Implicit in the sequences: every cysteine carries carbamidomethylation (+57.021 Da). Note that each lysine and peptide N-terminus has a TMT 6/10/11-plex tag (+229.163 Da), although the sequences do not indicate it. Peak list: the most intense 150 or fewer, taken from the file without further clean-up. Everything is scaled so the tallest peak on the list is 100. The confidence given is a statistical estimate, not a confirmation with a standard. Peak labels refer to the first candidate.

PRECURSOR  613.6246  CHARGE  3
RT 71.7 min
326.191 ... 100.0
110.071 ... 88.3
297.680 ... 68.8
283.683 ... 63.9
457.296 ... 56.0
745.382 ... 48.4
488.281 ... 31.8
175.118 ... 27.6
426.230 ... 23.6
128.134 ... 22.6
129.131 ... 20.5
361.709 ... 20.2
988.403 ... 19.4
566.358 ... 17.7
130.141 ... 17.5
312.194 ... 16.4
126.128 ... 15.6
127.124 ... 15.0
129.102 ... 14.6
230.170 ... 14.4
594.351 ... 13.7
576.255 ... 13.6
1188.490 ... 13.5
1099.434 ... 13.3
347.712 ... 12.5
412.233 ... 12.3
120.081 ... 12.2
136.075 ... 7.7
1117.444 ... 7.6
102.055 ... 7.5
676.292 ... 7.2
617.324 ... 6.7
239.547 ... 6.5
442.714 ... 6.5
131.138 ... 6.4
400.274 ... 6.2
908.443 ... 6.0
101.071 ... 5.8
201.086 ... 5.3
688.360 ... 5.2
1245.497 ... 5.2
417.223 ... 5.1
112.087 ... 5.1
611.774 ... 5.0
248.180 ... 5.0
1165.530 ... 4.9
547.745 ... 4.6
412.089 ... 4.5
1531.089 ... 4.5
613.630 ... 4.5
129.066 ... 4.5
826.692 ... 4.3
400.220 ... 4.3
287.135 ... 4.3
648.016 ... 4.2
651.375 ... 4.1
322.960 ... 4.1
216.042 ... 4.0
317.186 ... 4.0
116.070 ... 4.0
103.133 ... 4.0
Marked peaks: internal GA-CO at 101.07, immonium E at 102.06, immonium H at 110.07, immonium R-NH3 at 112.09, reporter at 126.13, reporter at 127.12, reporter at 128.13, internal GA at 129.07, reporter at 129.13, reporter at 130.14, reporter at 131.14, immonium Y at 136.08, y1 at 175.12, internal AE at 201.09, immonium Y(ph) at 216.04, intact tag at 230.17, y2-NH3 at 287.14, b4++ at 297.68, b5-H2O++ at 317.19, b5++ at 326.19, b6++ at 361.71, y3-NH3 at 400.22, b2 at 400.27, b7-H2O++ at 417.22, b7++ at 426.23, b3 at 457.30, y4 at 488.28, b8++ at 547.75, a4 at 566.36, b9++ at 576.26, b4 at 594.35, b10++ at 611.77, y5 at 617.32, b5 at 651.38, b11++ at 676.29, y6 at 688.36, y7 at 745.38, y8 at 988.40, y9-H2O at 1099.43, y9 at 1117.44, y10 at 1188.49
Leading candidate: IGGHGAEY(ph)GAEALER (0.99)
Calculated monoisotopic mass: 1837.8563 Da
Precursor mass error: -2.3 ppm
Bonds covered: 11 of 14
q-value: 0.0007
Observed mass: 1837.852 Da
Order taken from the database: I1-G2, A12-E14

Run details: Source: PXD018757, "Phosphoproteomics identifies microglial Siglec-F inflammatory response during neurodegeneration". Sample species: Mus musculus. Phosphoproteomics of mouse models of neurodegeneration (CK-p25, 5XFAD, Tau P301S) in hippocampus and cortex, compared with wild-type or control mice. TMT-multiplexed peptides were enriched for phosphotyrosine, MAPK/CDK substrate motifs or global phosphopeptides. The sample: method: TMT labelled, phosphopeptide enrichment, LC-MS/MS; extract: phosphotyrosine enrichment. Proteins were subjected to digestion with trypsin. Ion dissociation was performed by HCD.